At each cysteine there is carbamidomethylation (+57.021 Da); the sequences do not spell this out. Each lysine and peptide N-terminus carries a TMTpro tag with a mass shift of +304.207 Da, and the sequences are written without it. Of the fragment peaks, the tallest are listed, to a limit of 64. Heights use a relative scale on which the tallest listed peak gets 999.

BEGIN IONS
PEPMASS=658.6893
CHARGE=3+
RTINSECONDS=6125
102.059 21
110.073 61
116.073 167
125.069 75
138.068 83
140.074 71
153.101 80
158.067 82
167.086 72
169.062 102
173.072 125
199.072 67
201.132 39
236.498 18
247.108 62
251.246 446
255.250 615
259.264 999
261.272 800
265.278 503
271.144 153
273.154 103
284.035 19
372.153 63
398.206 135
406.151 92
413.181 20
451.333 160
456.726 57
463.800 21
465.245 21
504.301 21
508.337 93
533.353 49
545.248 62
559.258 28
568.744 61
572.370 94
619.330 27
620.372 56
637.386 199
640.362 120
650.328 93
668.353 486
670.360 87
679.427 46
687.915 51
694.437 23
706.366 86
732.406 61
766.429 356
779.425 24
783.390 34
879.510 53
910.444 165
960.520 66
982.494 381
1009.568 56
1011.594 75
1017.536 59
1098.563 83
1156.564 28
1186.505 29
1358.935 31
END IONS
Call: AEYNEALLEEGK
Conf.: probable
Mods: only the fixed ones
Monoisotopic mass: 1973.0603 Da
Mass error: -7.2 ppm
Matched intensity: 20%
Cleavages seen: 6 of 11
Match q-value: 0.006
Measured neutral mass: 1973.046 Da
Residues the ladder does not order: A1-Y3, N4-A6, G11-K12
Fragment ions: 508.337: y2 | 637.386: y3 | 640.362: a3 | 668.353: b3 | 766.429: y4 | 879.510: y5 | 982.494: b6

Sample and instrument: Source species: Cricetulus griseus. The sample: run type: fraction series; strain: CHO-K1 GS; material: cells; extract: tryptic peptides, high pH reversed-phase fraction; fraction: fraction 1. Proteolysis: trypsin. Instrument of acquisition: timsTOF Pro.